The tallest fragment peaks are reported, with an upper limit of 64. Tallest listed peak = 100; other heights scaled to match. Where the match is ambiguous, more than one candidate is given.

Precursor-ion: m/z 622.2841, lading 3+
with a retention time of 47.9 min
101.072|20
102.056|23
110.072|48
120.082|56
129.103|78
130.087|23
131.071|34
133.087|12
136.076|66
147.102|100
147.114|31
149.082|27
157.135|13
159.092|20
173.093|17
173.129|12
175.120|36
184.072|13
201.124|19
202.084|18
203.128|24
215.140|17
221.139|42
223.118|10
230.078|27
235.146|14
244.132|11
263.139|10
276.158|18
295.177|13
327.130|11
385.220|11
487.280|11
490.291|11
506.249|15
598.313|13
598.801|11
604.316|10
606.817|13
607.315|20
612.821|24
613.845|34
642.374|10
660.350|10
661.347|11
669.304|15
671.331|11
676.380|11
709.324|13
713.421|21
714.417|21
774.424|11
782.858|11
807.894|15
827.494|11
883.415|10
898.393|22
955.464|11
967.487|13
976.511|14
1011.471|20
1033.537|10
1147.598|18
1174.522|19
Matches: {"NDAFDKYLNDYETEK": 0.99}
Modified residues: none
Formula: C82H117N19O31
Explained intensity: 34%
Cleavages seen: 10 of 14
Taxon: Saccharomyces cerevisiae
Neutral mass: 1863.830 Da
Assigned peaks:
147.114 y1
276.158 y2
506.249 y4
669.304 y5
898.393 y7
1011.471 y8
1174.522 y9
709.324 y11++
782.858 y12++
230.078 b2
129.103 y1-H2O
130.087 y1-NH3
202.084 a2
102.056 imm E
120.082 imm F
136.076 imm Y

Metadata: The sample under study is from Saccharomyces cerevisiae. Sample conditions: material: mitochondria; genotype: fmp40 deletion; method: Orbitrap Exploris 480, DDA positive mode. Digest: trypsin. Fragmentation: HCD.